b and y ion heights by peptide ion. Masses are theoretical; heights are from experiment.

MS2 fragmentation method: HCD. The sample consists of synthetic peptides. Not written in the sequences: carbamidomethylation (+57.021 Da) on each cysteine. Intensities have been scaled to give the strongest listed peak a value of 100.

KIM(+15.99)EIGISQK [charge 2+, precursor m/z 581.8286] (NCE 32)
(147.113 | 68) = y1 / (242.186 | 23) = b2 / (275.171 | 26) = y2 / (344.689 | 3) = b6++ / (362.203 | 90) = y3 / (389.222 | 13) = b3 / (444.747 | 10) = b8++ / (461.239 | 4) = y8++ / (475.287 | 11) = y4 / (517.781 | 9) = y9++
(518.264 | 18) = b4 / (532.309 | 76) = y5 / (631.348 | 29) = b5 / (645.393 | 45) = y6 / (688.370 | 44) = b6 / (774.436 | 46) = y7 / (801.454 | 49) = b7 / (888.486 | 32) = b8 / (921.471 | 100) = y8 / (1016.544 | 21) = b9
(1034.555 | 46) = y9

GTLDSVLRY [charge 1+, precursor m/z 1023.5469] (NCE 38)
(159.076 | 13) = b2 / (272.160 | 5) = b3 / (338.182 | 10) = y2 / (387.187 | 11) = b4 / (451.266 | 9) = y3 / (474.219 | 20) = b5 / (573.288 | 6) = b6 / (637.367 | 100) = y5 / (752.394 | 4) = y6 / (842.473 | 18) = b8

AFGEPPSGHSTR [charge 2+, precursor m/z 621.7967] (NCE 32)
(175.119 | 3) = y1 / (219.113 | 17) = b2 / (276.134 | 18) = b3 / (276.167 | 1) = y2 / (322.659 | 1) = y6++ / (363.199 | 2) = y3 / (371.186 | 16) = y7++ / (405.177 | 4) = b4 / (419.712 | 100) = y8++ / (500.258 | 1) = y4
(502.230 | 1) = b5 / (512.744 | 1) = y10++ / (557.279 | 3) = y5 / (586.278 | 1) = y11++ / (644.311 | 4) = y6 / (741.364 | 23) = y7 / (838.417 | 81) = y8 / (967.459 | 2) = y9 / (1024.481 | 14) = y10

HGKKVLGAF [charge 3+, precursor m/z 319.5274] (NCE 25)
(166.086 | 72) = y1 / (195.088 | 5) = b2 / (226.142 | 1) = b4++ / (237.123 | 3) = y2 / (275.677 | 3) = b5++ / (323.183 | 1) = b3 / (332.219 | 14) = b6++ / (360.729 | 10) = b7++ / (396.248 | 100) = b8++ / (451.278 | 2) = b4
(550.346 | 4) = b5 / (663.430 | 6) = b6

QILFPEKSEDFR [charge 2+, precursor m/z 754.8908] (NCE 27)
(175.119 | 3) = y1 / (242.150 | 29) = b2 / (322.187 | 77) = y2 / (355.234 | 31) = b3 / (391.196 | 1) = y6++ / (437.214 | 1) = y3 / (502.302 | 9) = b4 / (504.243 | 27) = y8++ / (566.257 | 1) = y4 / (577.777 | 15) = y9++
(594.301 | 2) = b10++ / (634.320 | 15) = y10++ / (653.289 | 8) = y5 / (690.862 | 6) = y11++ / (781.384 | 8) = y6 / (910.427 | 4) = y7 / (1007.479 | 100) = y8 / (1154.548 | 28) = y9 / (1187.594 | 22) = b10 / (1267.632 | 22) = y10

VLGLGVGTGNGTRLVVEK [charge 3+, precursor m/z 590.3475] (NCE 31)
(147.113 | 9) = y1 / (213.160 | 25) = b2 / (270.181 | 28) = b3 / (276.155 | 9) = y2 / (375.224 | 8) = y3 / (383.265 | 2) = b4 / (440.287 | 3) = b5 / (474.292 | 1) = y4 / (508.298 | 1) = y9++ / (536.809 | 3) = y10++
(539.355 | 1) = b6 / (587.333 | 4) = y11++ / (591.833 | 1) = b13++ / (615.844 | 40) = y12++ / (665.378 | 13) = y13++ / (693.889 | 74) = y14++ / (750.431 | 11) = y15++ / (778.941 | 100) = y16++ / (835.483 | 11) = y17++ / (901.547 | 2) = y8
(925.510 | 1) = b11 / (1015.589 | 2) = y9 / (1072.611 | 5) = y10 / (1182.659 | 1) = b13 / (1230.680 | 8) = y12

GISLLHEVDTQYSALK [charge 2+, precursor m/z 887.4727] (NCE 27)
(147.113 | 23) = y1 / (171.113 | 7) = b2 / (258.145 | 24) = b3 / (260.197 | 25) = y2 / (331.234 | 14) = y3 / (371.229 | 39) = b4 / (418.266 | 25) = y4 / (484.313 | 18) = b5 / (533.282 | 3) = b10++ / (581.329 | 18) = y5
(597.312 | 9) = b11++ / (621.372 | 42) = b6 / (645.820 | 94) = y11++ / (678.843 | 7) = b12++ / (702.362 | 36) = y12++ / (709.388 | 6) = y6 / (722.359 | 8) = b13++ / (750.414 | 39) = b7 / (757.878 | 6) = b14++ / (758.904 | 21) = y13++
(802.420 | 47) = y14++ / (810.436 | 39) = y7 / (814.420 | 3) = b15++ / (849.483 | 23) = b8 / (858.962 | 4) = y15++ / (925.463 | 33) = y8 / (964.510 | 28) = b9 / (1024.531 | 53) = y9 / (1065.557 | 6) = b10 / (1153.573 | 67) = y10
(1193.616 | 14) = b11 / (1290.632 | 100) = y11 / (1356.679 | 10) = b12 / (1403.717 | 21) = y12 / (1443.711 | 5) = b13 / (1514.749 | 13) = b14 / (1603.833 | 3) = y14 / (1627.833 | 13) = b15

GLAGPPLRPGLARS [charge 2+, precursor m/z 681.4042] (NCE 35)
(171.113 | 77) = b2 / (242.150 | 29) = b3 / (262.151 | 6) = y2 / (299.171 | 22) = b4 / (333.188 | 6) = y3 / (396.224 | 6) = b5 / (446.272 | 3) = y4 / (483.796 | 3) = y9++ / (493.277 | 3) = b6 / (503.294 | 7) = y5
(515.314 | 4) = b11++ / (532.322 | 29) = y10++ / (560.833 | 25) = y11++ / (596.352 | 19) = y12++ / (600.346 | 100) = y6 / (606.361 | 6) = b7 / (628.883 | 50) = b13++ / (652.893 | 5) = y13++ / (762.462 | 26) = b8 / (859.515 | 8) = b9
(916.536 | 8) = b10 / (966.584 | 5) = y9 / (1029.620 | 13) = b11 / (1063.637 | 3) = y10 / (1100.657 | 16) = b12 / (1120.659 | 4) = y11

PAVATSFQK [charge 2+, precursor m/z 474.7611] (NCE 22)
(147.113 | 11) = y1 / (169.097 | 85) = b2 / (268.166 | 40) = b3 / (275.171 | 4) = y2 / (339.203 | 18) = b4 / (390.716 | 4) = y7++ / (422.240 | 8) = y3 / (426.235 | 2) = y8++ / (440.250 | 5) = b5 / (509.272 | 17) = y4
(527.282 | 4) = b6 / (610.320 | 30) = y5 / (681.357 | 69) = y6 / (780.425 | 100) = y7 / (802.409 | 9) = b8 / (851.462 | 37) = y8

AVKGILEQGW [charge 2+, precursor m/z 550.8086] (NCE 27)
(171.113 | 15) = b2 / (205.097 | 66) = y1 / (262.119 | 100) = y2 / (291.702 | 1) = b6++ / (299.208 | 9) = b3 / (356.224 | 14) = b7++ / (356.229 | 14) = b4 / (390.177 | 26) = y3 / (420.253 | 4) = b8++ / (448.764 | 5) = b9++
(465.756 | 1) = y8++ / (469.313 | 39) = b5 / (515.290 | 1) = y9++ / (519.220 | 10) = y4 / (582.397 | 31) = b6 / (632.304 | 15) = y5 / (711.440 | 22) = b7 / (745.388 | 1) = y6 / (802.409 | 5) = y7 / (839.499 | 28) = b8
(896.520 | 25) = b9 / (930.504 | 24) = y8 / (1029.573 | 1) = y9

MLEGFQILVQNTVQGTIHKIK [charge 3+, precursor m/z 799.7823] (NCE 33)
(147.113 | 26) = y1 / (245.132 | 100) = b2 / (260.197 | 18) = y2 / (388.292 | 12) = y3 / (525.351 | 27) = y4 / (578.264 | 16) = b5 / (683.894 | 28) = y12++ / (706.323 | 16) = b6 / (733.428 | 26) = y13++ / (789.970 | 29) = y14++
(796.504 | 19) = y7 / (819.407 | 24) = b7 / (846.512 | 47) = y15++ / (910.541 | 21) = y16++ / (924.562 | 32) = y8 / (1012.586 | 32) = y18++ / (1023.631 | 20) = y9 / (1077.108 | 42) = y19++ / (1238.722 | 20) = y11 / (1366.780 | 31) = y12

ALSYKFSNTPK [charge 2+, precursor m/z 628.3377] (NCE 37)
(147.113 | 20) = y1 / (185.128 | 65) = b2 / (244.166 | 100) = y2 / (272.160 | 30) = b3 / (345.213 | 12) = y3 / (411.229 | 14) = y7++ / (435.224 | 1) = b4 / (459.256 | 6) = y4 / (492.761 | 6) = y8++ / (536.277 | 14) = y9++
(546.288 | 29) = y5 / (563.319 | 1) = b5 / (592.819 | 5) = y10++ / (693.357 | 72) = y6 / (710.387 | 6) = b6 / (797.419 | 2) = b7 / (821.452 | 37) = y7 / (911.462 | 3) = b8 / (984.515 | 15) = y8 / (1012.510 | 2) = b9
(1071.547 | 28) = y9 / (1184.631 | 1) = y10